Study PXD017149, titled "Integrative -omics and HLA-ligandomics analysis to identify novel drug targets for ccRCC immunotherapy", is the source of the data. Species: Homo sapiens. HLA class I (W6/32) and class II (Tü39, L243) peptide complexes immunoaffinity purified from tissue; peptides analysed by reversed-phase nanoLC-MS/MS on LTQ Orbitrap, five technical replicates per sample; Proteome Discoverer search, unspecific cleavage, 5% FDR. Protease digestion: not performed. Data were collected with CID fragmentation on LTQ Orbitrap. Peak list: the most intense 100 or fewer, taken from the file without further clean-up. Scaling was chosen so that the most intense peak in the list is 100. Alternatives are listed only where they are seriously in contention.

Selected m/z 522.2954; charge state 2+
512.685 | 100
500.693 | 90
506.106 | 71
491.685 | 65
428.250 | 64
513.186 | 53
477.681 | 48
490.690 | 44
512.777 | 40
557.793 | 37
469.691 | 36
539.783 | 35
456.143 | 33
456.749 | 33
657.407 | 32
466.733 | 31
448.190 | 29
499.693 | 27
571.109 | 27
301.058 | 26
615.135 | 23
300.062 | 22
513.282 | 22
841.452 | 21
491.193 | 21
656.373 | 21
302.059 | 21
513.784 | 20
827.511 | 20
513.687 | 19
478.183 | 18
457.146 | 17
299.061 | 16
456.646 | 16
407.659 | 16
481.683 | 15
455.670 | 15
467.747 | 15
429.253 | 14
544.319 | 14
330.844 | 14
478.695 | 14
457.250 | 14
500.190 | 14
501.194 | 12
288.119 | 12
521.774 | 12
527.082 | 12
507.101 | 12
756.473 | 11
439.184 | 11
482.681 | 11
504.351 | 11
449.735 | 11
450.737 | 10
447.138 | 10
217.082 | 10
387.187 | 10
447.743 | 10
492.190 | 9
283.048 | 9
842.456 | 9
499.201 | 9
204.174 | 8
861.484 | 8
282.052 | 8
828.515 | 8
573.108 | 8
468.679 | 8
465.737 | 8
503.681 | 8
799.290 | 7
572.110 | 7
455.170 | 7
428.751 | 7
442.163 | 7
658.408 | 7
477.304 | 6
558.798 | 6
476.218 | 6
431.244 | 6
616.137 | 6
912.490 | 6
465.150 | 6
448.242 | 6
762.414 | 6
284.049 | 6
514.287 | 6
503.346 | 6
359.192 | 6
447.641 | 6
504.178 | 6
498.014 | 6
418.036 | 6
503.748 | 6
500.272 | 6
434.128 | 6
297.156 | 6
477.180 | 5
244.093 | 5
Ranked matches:
  SEAVLRGQAL | 0.90
Modifications: none | Calculated mass: 1042.5771 Da | Intensity explained: 14% | Cleavages seen: 7 of 9 | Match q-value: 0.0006 | Protein's organism: Homo sapiens | Precursor neutral mass: 1042.576 Da | Residues whose order the peaks leave open: S1-E2, G7-Q8
Fragment assignments: 217.08 [b2], 288.12 [b3], 359.19 [a4], 387.19 [b4], 447.74 [b9-H2O++], 448.24 [b9-H2O++ 13C], 456.75 [b9++], 457.25 [b9++ 13C], 500.27 [b5], 544.32 [y5], 656.37 [b6], 657.41 [y6], 658.41 [y6 13C], 756.47 [y7], 827.51 [y8], 828.52 [y8 13C], 841.45 [b8], 842.46 [b8 13C], 912.49 [b9]